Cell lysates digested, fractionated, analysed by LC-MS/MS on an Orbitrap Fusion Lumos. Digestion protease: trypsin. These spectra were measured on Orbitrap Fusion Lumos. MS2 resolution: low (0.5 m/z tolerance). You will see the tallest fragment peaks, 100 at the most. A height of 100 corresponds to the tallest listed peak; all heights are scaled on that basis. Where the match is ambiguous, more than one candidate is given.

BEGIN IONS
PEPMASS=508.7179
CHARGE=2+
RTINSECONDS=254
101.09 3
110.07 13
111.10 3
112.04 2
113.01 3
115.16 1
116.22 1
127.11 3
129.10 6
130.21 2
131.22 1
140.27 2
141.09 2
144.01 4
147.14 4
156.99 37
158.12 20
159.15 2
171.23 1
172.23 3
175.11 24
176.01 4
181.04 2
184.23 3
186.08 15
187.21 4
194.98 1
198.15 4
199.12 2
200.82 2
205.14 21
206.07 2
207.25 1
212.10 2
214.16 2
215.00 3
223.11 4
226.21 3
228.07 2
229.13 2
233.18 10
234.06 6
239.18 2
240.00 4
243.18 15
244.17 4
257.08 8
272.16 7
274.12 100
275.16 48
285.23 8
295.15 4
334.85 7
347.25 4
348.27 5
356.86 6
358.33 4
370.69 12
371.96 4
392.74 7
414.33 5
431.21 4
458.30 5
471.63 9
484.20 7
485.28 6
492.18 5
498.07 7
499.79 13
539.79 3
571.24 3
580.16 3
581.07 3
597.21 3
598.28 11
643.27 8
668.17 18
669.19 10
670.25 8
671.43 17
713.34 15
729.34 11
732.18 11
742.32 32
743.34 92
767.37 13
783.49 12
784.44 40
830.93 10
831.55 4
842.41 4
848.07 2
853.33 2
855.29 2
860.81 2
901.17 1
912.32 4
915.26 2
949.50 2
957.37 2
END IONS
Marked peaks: y(1) = 175.11, y(3) = 498.07, y(5) = 732.18, b(2) = 186.08, b(3) = 285.23, b(7) = 842.41, y(1)-H2O = 156.99, a(3) = 257.08, p-H2O++ = 499.79
Assignment: NAVSM(+15.99)YC(+57.02)R [90%]
Modified residues: oxidation on M5 and carbamidomethylation on C7 | Formula: C40H65N13O14S2 | Calculated mass: 1015.4215 Da | Precursor error: -0.3 ppm | Matched intensity: 14% | Bond coverage: 4 of 7 | Order not shown by the fragments: N1-A2, S4-M5, Y6-C7